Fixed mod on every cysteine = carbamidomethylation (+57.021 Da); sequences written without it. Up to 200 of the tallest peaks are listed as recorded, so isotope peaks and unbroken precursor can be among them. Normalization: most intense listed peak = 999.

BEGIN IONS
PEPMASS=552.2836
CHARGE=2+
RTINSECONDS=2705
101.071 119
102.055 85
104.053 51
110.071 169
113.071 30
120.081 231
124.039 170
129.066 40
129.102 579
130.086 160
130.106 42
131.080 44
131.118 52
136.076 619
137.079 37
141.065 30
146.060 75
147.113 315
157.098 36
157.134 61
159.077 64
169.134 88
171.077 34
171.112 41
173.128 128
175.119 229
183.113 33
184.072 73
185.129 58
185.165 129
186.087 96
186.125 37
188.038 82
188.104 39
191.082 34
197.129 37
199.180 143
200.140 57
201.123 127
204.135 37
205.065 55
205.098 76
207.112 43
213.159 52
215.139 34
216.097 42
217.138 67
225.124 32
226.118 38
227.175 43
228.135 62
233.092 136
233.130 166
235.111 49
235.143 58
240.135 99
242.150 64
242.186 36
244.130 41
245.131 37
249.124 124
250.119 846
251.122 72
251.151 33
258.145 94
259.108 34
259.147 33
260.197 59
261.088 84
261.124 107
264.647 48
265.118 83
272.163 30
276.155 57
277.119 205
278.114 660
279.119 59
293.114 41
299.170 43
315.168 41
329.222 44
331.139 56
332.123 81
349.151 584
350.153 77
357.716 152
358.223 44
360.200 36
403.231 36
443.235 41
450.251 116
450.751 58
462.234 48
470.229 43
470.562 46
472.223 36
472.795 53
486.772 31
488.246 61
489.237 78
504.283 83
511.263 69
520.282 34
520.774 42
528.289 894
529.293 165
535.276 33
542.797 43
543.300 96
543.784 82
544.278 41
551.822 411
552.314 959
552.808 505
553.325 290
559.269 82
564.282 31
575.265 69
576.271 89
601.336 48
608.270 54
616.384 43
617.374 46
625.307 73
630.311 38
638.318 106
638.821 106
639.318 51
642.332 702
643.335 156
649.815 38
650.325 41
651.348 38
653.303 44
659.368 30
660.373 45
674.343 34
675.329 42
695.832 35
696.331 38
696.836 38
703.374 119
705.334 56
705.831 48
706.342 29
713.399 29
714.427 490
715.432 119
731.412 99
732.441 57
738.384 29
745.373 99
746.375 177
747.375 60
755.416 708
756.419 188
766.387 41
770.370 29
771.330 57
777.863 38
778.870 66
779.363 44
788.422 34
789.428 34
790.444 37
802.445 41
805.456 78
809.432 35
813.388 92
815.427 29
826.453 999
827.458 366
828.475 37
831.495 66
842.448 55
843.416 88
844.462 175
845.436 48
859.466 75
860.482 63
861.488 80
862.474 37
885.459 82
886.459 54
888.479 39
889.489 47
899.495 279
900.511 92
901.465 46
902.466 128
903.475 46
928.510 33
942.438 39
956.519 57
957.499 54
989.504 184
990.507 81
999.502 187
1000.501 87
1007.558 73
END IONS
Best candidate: NYALNPAANR
Posterior probability: 99%
Share of listed intensity explained: 37%
Cleavages seen: 6 of 9
Neutral mass: 1102.553 Da
Residues whose order the peaks leave open: N1-Y2, P6-A7, A8-N9
Peak identities: 175.119 is y1, 360.200 is y3, 528.289 is y5, 264.647 is y5(2+), 642.332 is y6, 755.416 is y7, 826.453 is y8, 278.114 is b2, 349.151 is b3, 462.234 is b4, 511.263 is y5-NH3, 625.307 is y6-NH3, 738.384 is y7-NH3, 809.432 is y8-NH3, 261.088 is b2-NH3, 331.139 is b3-H2O, 332.123 is b3-NH3, 250.119 is a2, 157.134 is int. AL-CO, 185.129 is int. AL, 186.087 is int. AN, 200.140 is int. LN-CO, 228.135 is int. LN, 240.135 is int. PAA, 299.170 is int. ALN, 136.076 is Y immonium, 137.079 is Y immonium 13C, 251.122 is a2 13C, 279.119 is b2 13C, 350.153 is b3 13C, 529.293 is y5 13C, 643.335 is y6 13C, 756.419 is y7 13C, 827.458 is y8 13C
Probable second peptide in the scan: ISGVAVSPDEK (2+, m/z 551.29): 147.113 is y1, 201.123 is b2, 258.145 is b3, 276.155 is y2, 575.265 is y5, 745.373 is y7, 901.465 is y9

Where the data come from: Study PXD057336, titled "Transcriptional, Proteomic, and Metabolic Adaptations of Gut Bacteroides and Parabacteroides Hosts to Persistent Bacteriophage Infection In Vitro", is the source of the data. Peptides were produced with trypsin as the protease. Recorded with HCD fragmentation (instrument: Orbitrap Exploris 480).